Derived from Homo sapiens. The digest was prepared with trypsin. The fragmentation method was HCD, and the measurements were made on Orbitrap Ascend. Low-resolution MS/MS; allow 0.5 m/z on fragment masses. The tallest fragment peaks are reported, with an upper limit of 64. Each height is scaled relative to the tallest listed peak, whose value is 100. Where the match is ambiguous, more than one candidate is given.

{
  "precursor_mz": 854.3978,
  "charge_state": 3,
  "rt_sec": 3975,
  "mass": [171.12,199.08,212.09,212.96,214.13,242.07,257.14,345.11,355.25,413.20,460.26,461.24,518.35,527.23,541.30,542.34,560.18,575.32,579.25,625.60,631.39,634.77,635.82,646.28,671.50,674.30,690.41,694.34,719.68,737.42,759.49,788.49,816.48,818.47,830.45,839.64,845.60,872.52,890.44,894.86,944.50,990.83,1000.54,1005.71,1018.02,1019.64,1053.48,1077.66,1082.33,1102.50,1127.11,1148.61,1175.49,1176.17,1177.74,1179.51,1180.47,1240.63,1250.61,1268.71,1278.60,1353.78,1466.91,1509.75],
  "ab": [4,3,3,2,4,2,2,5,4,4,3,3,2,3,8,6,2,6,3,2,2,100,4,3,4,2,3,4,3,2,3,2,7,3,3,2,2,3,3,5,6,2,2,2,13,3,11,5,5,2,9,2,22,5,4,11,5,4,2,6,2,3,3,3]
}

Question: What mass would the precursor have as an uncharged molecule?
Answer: Neutral mass: 2560.172 Da; formula: (m/z − 1.00728) × 3.

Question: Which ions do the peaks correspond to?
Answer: 242.07: y2; 575.32: y5; 690.41: y6; 890.44: y8; 1268.71: y11; 634.77: y11^2; 830.45: y14^2; 894.86: y15^2; 944.50: y16^2; 1018.02: y17^2; 1053.48: y18^2; 1127.11: y19^2; 1175.49: y20^2; 212.09: b3; 527.23: b6; 674.30: b7; 1250.61: y11-H2O

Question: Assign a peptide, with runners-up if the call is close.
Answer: GGPPFAFVEFEDPR[+10.0083]DAEDAVYGR[+10.0083]
P(correct): 0.99

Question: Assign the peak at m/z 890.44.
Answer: The ion y8 accounts for m/z 890.44: the last 8 residues (AEDAVYGR), charge 1+.

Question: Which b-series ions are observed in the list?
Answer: b3, b6 and b7.